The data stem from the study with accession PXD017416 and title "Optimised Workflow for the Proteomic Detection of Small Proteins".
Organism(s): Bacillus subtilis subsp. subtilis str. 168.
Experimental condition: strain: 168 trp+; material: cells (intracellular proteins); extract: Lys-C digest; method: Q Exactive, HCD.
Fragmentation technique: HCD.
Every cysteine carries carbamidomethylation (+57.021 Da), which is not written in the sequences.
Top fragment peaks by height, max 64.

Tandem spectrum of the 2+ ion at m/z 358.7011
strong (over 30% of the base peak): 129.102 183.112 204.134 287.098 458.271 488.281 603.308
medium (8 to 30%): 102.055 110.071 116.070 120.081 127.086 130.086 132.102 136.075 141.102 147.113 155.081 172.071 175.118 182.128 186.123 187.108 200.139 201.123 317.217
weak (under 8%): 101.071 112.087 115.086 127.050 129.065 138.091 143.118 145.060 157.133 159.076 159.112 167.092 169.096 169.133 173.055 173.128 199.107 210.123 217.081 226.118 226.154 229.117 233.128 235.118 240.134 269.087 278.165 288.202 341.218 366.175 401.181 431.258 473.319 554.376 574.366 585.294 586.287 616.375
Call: LDGNLGK, 99%
PTMs: none | Calculated monoisotopic mass: 715.3865 Da | Explained intensity: 47% | Cleavages seen: 6 of 6 | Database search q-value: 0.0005 | Taxon: Bacillus subtilis | Stretches of unproven order: none
Ions assigned:
129.102 → y1-H2O
130.086 → y1-NH3
147.113 → y1
186.123 → y2-H2O
187.108 → y2-NH3
201.123 → a2
204.134 → y2
229.117 → b2
287.098 → internal DGN
317.217 → y3
431.258 → y4
488.281 → y5
585.294 → y6-H2O
586.287 → y6-NH3
603.308 → y6